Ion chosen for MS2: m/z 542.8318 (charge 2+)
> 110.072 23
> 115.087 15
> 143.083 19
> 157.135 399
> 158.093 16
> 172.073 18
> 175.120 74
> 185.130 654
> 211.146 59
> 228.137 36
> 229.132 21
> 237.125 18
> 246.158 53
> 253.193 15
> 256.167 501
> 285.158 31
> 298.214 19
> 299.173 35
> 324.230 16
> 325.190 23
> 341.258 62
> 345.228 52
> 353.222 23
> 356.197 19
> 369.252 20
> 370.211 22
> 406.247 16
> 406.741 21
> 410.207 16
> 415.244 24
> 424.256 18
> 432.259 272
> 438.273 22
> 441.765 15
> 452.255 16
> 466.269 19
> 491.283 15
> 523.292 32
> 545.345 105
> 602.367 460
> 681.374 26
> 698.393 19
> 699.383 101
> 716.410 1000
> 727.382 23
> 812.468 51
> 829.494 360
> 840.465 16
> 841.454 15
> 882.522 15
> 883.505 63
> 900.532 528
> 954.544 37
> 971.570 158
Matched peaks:
716.410 → y7
185.130 → b2
900.532 → y9
256.167 → b3
602.367 → y6
157.135 → a2
829.494 → y8
432.259 → y4
971.570 → y10
545.345 → y5
699.383 → y7-NH3
175.120 → y1
883.505 → y9-NH3
341.258 → a4
246.158 → y2
345.228 → y3
812.468 → y8-NH3
954.544 → y10-NH3
228.137 → int(LN)
299.173 → int(ALN)
523.292 → b6-NH3
285.158 → int(LNG)
370.211 → int(AALN)
229.132 → y2-NH3
406.741 → y8-NH3 2+
369.252 → b4
356.197 → int(ALNG)
466.269 → b5-NH3
698.393 → y7-H2O
143.083 → int(AA)
172.073 → int(NG)
406.247 → y8-H2O 2+
158.093 → y1-NH3
882.522 → y9-H2O
441.765 → y9-H2O 2+
115.087 → int(AA-CO)
Candidates: {"LAALNGLSVAR": 0.99}
Chemical formula: C47H85N15O14
Mass error: +8.3 ppm
Measured neutral mass: 1083.649 Da

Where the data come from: Species of origin: Homo sapiens. Fragmentation by HCD.